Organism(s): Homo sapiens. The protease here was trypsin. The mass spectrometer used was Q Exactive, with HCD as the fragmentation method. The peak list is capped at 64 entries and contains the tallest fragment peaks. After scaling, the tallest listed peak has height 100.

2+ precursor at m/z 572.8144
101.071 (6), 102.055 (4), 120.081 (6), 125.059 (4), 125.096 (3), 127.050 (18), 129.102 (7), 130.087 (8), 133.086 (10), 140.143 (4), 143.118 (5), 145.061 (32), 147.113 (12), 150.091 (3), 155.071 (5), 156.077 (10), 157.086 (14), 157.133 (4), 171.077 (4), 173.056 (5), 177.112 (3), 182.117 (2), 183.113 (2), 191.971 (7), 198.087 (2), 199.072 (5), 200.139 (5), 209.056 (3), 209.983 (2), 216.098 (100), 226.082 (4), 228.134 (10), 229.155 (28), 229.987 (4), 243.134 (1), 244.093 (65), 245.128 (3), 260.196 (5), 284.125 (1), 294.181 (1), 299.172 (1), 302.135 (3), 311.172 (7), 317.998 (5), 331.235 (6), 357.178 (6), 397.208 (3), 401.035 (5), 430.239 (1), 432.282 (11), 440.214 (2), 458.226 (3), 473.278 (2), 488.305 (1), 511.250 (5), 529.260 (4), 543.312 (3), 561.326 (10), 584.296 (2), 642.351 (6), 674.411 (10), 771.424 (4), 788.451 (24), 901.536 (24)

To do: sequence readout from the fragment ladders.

The precursor ion (m/z 572.8144, charge 2+) has a neutral mass of 1143.614 Da.

With water plus a proton (19.018) as the starting point, the y ladder from the C-terminus reads:
y1 147.113: +128.095 = K
y2 260.196: +113.083 = L/I
y3 331.235: +71.039 = A
y4 432.282: +101.047 = T
y5 561.326: +129.044 = E
y6 674.411: +113.085 = L/I
y7 788.451: +114.040 = N
y8 901.536: +113.085 = L/I
Beyond the last y ion, up to the whole peptide (MH+): 243.09 = possibly D + Q, or E + N, or G + W (order not shown)

b-ion ladder, read starting at the N-terminus, from a single proton (1.007):
b1 173.056: +172.049 = D with the terminal +57.02
b2 244.093: +71.037 = A
b3 357.178: +113.085 = L/I
b5 584.296: +227.118 = possibly L/I + N, or Q + V (order not shown)

(cam)-DALNIETAIK matches; calculated mass 1143.614 Da. Telling L from I takes more than these masses.

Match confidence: 85%
Close rivals: D(cam)ALNIETAIK, 5%
Explained peaks, assuming the first: 102.055 -> imm. E; 129.102 -> y1-H2O; 130.087 -> y1-NH3; 145.061 -> a1; 147.113 -> y1; 173.056 -> b1; 200.139 -> internal LN-CO; 216.098 -> a2; 226.082 -> b2-H2O; 228.134 -> internal LN; 243.134 -> internal IE; 244.093 -> b2; 260.196 -> y2; 284.125 -> internal ETA-H2O; 299.172 -> internal ALN; 302.135 -> internal ETA; 331.235 -> y3; 357.178 -> b3; 432.282 -> y4; 458.226 -> internal NIET; 543.312 -> y5-H2O; 561.326 -> y5; 584.296 -> b5; 674.411 -> y6; 771.424 -> y7-NH3; 788.451 -> y7; 901.536 -> y8